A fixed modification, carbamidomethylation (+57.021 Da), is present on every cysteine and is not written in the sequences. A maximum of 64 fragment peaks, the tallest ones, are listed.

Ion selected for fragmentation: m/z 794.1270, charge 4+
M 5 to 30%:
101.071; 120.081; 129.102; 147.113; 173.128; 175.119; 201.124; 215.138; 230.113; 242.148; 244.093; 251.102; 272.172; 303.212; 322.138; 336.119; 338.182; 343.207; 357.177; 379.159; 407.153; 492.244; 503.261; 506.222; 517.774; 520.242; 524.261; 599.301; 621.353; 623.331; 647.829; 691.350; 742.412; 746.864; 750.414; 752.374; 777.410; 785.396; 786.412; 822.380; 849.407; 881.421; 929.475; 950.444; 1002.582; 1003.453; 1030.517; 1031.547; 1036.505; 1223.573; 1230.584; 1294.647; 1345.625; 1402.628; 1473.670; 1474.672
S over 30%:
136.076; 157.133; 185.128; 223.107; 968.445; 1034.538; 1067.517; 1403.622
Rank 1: SYAFTQAAYVATSDSTQSPYPSQHLEAPR - 90%
Bonds covered: 13 of 28
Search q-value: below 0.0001
Protein: Dystrophin (Dmd, P11531)
Taxon: Mus musculus
What each peak is: 175.119 [y1], 272.172 [y2], 343.207 [y3], 1034.538 [y9], 517.774 [y9++], 599.301 [y10++], 1294.647 [y11], 647.829 [y11++], 691.350 [y12++], 849.407 [y15++], 950.444 [y17++], 1036.505 [y19++], 251.102 [b2], 322.138 [b3], 1003.453 [b9], 746.864 [y13-NH3++], 822.380 [b8-H2O], 223.107 [a2], 101.071 [imm. Q], 120.081 [imm. F], 136.076 [imm. Y]

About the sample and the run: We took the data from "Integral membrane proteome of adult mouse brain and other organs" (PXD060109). This sample is of Mus musculus origin. The sample: genotype: wild type; material: skeletal muscle; extract: integral membrane fraction (carbonate-extracted); time: adult. The enzyme used for digestion was trypsin.